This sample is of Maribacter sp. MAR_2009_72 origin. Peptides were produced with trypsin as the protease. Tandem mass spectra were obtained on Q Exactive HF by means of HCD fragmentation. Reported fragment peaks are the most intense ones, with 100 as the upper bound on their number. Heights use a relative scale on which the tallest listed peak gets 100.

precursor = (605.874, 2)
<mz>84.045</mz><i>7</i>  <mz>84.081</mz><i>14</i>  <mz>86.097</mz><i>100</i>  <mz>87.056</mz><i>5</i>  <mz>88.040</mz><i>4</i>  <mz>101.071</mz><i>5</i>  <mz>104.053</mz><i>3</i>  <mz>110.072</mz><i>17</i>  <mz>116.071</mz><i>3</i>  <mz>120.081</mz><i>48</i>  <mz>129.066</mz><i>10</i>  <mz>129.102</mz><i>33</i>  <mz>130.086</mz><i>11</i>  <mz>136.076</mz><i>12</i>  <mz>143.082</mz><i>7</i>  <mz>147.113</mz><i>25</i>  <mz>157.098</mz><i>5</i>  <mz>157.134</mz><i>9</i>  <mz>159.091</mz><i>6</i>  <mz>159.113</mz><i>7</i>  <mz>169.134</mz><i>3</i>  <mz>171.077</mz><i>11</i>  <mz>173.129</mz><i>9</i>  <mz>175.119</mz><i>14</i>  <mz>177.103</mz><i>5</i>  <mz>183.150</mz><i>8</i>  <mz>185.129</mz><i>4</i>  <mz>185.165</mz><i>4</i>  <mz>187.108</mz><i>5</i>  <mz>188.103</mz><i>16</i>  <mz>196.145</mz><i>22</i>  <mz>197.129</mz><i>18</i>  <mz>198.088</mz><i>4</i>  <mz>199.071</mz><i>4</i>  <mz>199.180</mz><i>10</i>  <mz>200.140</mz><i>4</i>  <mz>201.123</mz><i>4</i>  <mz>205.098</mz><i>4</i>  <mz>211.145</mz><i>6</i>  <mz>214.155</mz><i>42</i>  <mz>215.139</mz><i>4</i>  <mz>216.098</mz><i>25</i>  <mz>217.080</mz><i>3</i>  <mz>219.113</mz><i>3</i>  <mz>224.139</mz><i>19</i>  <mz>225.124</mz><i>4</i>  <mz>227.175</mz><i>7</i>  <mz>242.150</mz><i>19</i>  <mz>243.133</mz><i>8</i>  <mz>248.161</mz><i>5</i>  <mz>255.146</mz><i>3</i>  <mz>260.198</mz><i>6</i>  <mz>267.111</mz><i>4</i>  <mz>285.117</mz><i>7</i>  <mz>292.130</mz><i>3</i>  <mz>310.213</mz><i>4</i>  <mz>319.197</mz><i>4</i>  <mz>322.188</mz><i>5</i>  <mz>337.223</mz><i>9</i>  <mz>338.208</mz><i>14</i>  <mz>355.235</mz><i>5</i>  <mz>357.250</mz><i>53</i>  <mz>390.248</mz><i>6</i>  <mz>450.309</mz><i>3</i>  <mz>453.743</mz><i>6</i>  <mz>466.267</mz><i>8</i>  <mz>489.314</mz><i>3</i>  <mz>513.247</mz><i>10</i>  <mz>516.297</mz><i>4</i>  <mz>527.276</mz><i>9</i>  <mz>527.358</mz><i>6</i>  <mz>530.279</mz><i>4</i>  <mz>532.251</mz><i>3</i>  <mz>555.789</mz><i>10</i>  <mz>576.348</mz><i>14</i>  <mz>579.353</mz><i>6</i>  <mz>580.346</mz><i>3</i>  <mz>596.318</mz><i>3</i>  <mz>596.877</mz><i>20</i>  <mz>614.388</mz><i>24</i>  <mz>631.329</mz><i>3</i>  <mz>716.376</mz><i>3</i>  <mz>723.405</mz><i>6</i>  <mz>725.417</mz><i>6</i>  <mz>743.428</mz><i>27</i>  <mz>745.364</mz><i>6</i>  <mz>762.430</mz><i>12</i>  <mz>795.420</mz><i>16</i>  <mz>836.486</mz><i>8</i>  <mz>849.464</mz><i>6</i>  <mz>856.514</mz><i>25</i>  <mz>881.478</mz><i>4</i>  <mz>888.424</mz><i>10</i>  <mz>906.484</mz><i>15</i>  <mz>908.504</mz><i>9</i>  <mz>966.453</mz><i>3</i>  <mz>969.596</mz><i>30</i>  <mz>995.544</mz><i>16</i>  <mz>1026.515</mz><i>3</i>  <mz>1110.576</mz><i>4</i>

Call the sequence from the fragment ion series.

Precursor: m/z 605.874; charge: 2+; neutral mass: 1209.733 Da.

y series | from C-terminus | start H2O + H+ (19.018):
y1 147.113: +128.095 = K
y2 260.198: +113.085 = L/I
y3 357.250: +97.052 = P
y5 527.358: +170.108 = a gap (could be A + V, or G + L/I, in either order)
y6 614.388: +87.030 = S
y7 743.428: +129.040 = E
y8 856.514: +113.086 = L/I
y9 969.596: +113.082 = L/I
From the last y ion to the whole peptide (MH+): 241.14 = a gap (could be L/I + Q, in either order)

b series, reading in from the N-terminus, initial value a proton (1.007):
b2 242.150: +241.143 = a gap (could be L/I + Q, in either order)
b3 355.235: +113.085 = L/I

Reading, N- to C-terminus: <241.143>LLES<170.108>PLK (unresolved stretches are given as masses). Mass does not tell L from I, so L stands for either.

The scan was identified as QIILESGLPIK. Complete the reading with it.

241.143 Da is QI, whose residues add up to 241.143.
170.108 Da is GL, whose residues add up to 170.106.
Peptide mass: 1209.733 Da (calculated).

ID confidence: almost certain, 99%
Assigned peaks:
* 147.113 = y1
* 260.198 = y2
* 357.250 = y3
* 527.358 = y5
* 614.388 = y6
* 743.428 = y7
* 856.514 = y8
* 969.596 = y9
* 242.150 = b2
* 355.235 = b3
* 129.102 = y1-H2O
* 130.086 = y1-NH3
* 725.417 = y7-H2O
* 224.139 = b2-H2O
* 225.124 = b2-NH3
* 337.223 = b3-H2O
* 338.208 = b3-NH3
* 450.309 = b4-H2O
* 579.353 = b5-H2O
* 723.405 = b7-H2O
* 836.486 = b8-H2O
* 101.071 = a1
* 214.155 = a2
* 183.150 = internal LP-CO
* 199.071 = internal ES-H2O
* 199.180 = internal II-CO
* 211.145 = internal LP
* 215.139 = internal LE-CO
* 217.080 = internal ES
* 227.175 = internal II
* 243.133 = internal LE
* 84.045 = immonium E-H2O
* 84.081 = immonium K-NH3
* 86.097 = immonium L/I